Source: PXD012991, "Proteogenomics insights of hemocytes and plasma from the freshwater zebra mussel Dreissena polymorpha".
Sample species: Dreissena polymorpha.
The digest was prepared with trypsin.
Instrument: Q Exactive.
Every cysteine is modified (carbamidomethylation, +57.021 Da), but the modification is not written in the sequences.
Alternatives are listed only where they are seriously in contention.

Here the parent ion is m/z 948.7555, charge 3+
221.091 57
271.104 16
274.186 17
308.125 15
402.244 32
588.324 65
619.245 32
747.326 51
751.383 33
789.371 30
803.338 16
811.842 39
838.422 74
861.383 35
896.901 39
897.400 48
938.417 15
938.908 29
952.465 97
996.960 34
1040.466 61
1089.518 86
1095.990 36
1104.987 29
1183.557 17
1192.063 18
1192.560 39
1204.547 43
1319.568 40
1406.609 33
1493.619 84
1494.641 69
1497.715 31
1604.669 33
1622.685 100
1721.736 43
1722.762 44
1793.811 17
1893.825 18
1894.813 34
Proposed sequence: YGSGSGQQSVTAVESSDDHNSYWQVR
How sure: 99%
Modifications: none
Molecular formula: C119H174N36O46
Theoretical neutral mass: 2843.2383 Da
Cleavages seen: 19 of 25
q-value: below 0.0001
Measured neutral mass: 2843.245 Da
Residues whose order the peaks leave open: Y1-G2, G4-Q8, V25-R26
Fragment annotation:
y_2 +VR 274.19
y_3 +Q 402.24
y_4 +W 588.32
y_5 +Y 751.38
y_6 +S 838.42
y_7 +N 952.47
y_8 +H 1089.52
y_9 +D 1204.55
y_10 +D 1319.57
y_11 +S 1406.61
y_12 +S 1493.62
y_12^2 747.33
y_13 +E 1622.69
y_13^2 811.84
y_14 +V 1721.74
y_14^2 861.38
y_15^2 +A 896.90
y_16 +T 1893.83
y_17^2 +V 996.96
y_18^2 +S 1040.47
b_2 +YG 221.09
b_3 +S 308.13
y_13-H2O 1604.67
y_13-NH3^2 803.34
y_16-H2O^2 938.42
y_16-NH3^2 938.91
y_19-NH3^2 1095.99
b_7-H2O 619.25
y_15^2+i 897.40
y_16+i 1894.81